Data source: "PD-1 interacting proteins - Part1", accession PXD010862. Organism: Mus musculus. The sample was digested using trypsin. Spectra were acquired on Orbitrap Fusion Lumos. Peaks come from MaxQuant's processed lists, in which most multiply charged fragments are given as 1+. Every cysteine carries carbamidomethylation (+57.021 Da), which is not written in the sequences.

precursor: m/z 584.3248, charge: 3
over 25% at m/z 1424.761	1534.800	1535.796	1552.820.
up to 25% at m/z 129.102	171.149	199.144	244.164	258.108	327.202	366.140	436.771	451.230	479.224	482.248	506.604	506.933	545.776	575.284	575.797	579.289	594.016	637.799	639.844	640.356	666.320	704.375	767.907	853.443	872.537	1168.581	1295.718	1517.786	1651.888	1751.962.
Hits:
1) VVQEQGTHPKFQKPK [fairly high, 90%]
Formula: C79H127N23O22 | Calculated monoisotopic mass: 1749.9526 Da | Intensity explained: 82% | Protein's organism: Mus musculus | Neutral mass: 1749.953 Da | Stretches of unproven order: Q5-H8, P9-K13, P14-K15
Identified fragments: 129.102 y1-H2O; 171.149 a2; 199.144 b2; 244.164 y2; 258.108 internal QE; 327.202 b3; 436.771 y7²⁺; 639.844 y11-NH3²⁺; 704.375 y12-NH3²⁺; 767.907 y13-H2O²⁺; 872.537 y7; 1295.718 y11; 1424.761 y12; 1534.800 y13-H2O; 1535.796 y13-NH3; 1552.820 y13; 1651.888 y14